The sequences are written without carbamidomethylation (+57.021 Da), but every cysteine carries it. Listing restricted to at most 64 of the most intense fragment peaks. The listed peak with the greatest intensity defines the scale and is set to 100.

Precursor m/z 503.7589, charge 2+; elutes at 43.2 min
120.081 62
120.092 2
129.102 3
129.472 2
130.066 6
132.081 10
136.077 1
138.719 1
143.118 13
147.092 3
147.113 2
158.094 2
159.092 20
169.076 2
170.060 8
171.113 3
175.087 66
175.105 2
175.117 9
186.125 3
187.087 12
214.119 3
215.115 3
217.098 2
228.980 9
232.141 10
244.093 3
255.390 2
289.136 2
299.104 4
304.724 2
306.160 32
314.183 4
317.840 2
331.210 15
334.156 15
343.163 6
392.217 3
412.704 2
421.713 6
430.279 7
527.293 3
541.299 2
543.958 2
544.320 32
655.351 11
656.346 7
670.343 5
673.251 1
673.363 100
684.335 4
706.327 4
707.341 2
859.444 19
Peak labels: Imm-F 120.081, y1-NH3 158.094, Imm-W 159.092, y1 175.117, int. NV-CO 186.125, int. NV 214.119, y2-NH3 215.115, y2 232.141, int. EN 244.093, a2 306.160, y3-NH3 314.183, y3 331.210, b2 334.156, int. ENV 343.163, y7-NH3^2 421.713, y4 430.279, y5-NH3 527.293, y5 544.320, y6-H2O 655.351, y6 673.363, y7 859.444
Best hit: FWENVVGR
Match probability: 99%
PTMs: none | Formula: C47H67N13O12 | Theoretical neutral mass: 1005.5032 Da | Error: +0.0 ppm | Bonds covered: 7 of 7 | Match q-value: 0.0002 | Neutral mass: 1005.503 Da | Order not fixed by the main ion series: none

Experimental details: Conditions of this sample: organism: Metallosphaera javensis; material: whole cells; treatment: none (host monoculture). Digested with trypsin. Run on Orbitrap Exploris 480, fragmented with HCD.